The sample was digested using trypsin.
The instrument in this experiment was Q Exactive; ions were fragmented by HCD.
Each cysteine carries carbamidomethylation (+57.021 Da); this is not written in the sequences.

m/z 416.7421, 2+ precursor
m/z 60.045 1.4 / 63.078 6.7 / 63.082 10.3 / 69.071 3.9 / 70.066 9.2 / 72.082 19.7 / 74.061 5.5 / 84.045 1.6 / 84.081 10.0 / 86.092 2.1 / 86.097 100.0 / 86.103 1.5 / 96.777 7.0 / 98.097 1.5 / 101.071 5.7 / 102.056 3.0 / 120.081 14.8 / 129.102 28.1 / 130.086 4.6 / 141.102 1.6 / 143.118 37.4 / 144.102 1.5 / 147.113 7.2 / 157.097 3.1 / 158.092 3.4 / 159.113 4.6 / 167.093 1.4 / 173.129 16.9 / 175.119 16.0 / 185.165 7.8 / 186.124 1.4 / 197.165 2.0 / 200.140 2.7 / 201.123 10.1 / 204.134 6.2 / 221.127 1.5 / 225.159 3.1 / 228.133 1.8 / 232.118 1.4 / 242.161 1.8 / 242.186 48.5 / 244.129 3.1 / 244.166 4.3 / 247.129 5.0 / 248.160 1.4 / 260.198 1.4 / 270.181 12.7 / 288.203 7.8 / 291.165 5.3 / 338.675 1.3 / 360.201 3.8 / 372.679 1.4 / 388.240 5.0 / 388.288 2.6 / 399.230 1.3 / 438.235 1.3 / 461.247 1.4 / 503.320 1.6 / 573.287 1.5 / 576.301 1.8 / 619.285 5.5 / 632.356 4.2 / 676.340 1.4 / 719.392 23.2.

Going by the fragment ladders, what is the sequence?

The precursor at m/z 416.7421, charge 2+, has a neutral mass of 831.470 Da.

The y series is read from the C-terminus and starts from water plus a proton (19.018):
y1 147.113: +128.095 = K
y2 260.198: +113.085 = L/I
y3 388.288: +128.090 = K
y4 503.320: +115.032 = D
y5 632.356: +129.036 = E
y6 719.392: +87.036 = S
The gap from the last y ion to the whole peptide (MH+) is 113.08, which corresponds to L/I

b series, read from the N-terminus, beginning at a proton (1.007):
b2 201.123: +200.116 = a gap that fits L/I + S, or T + V (order open)
b 573.287: +372.164 = a gap consistent with W + W
Mass difference, last b ion to MH+ minus H2O: 241.18 = a gap that fits K + L/I (order open)

Peptide matched to the spectrum: ISEDKLK, computed mass 831.470 Da. These steps cannot tell L from I.

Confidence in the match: very strong
Ions assigned: immonium S = 60.045; immonium E-H2O = 84.045; immonium K-NH3 = 84.081; immonium L/I = 86.097; immonium E = 102.056; y1-H2O = 129.102; y1-NH3 = 130.086; y1 = 147.113; a2 = 173.129; b2 = 201.123; y2-H2O = 242.186; y2 = 260.198; y6^2+ = 360.201; y3 = 388.288; y4 = 503.320; b5 = 573.287; y5 = 632.356; y6 = 719.392